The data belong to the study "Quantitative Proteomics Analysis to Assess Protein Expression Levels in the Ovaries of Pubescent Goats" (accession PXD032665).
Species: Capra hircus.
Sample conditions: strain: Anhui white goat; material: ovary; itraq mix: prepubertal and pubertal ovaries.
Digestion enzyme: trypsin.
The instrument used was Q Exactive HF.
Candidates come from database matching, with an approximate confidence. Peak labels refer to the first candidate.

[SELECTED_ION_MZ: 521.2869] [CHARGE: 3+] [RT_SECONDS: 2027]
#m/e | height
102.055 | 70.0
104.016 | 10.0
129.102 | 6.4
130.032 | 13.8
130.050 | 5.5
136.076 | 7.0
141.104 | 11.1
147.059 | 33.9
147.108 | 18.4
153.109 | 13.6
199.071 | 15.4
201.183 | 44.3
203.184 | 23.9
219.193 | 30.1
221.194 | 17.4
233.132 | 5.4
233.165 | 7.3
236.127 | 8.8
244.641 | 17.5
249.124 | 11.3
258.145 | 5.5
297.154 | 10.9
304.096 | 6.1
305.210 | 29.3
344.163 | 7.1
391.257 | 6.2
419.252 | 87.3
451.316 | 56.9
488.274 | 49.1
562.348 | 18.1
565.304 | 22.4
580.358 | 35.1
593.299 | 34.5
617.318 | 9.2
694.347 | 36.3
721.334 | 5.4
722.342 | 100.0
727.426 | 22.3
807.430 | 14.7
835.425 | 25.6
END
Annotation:
102.055 → Imm-E
304.096 → int(C[+71.0371]E)
305.210 → cleaved tag
391.257 → a1
419.252 → b1
451.316 → y1
562.348 → y2-H2O
565.304 → a2
580.358 → y2
593.299 → b2
694.347 → a3
722.342 → b3
727.426 → y3
807.430 → a4
835.425 → b4
Likeliest peptide: [+304.2054]-NC[+71.0371]ELFEK[+304.2054], highly likely
Molecular formula: C55[13C]14H112N16[15N]2O20S
Error: -2.7 ppm
Explained intensity: 59%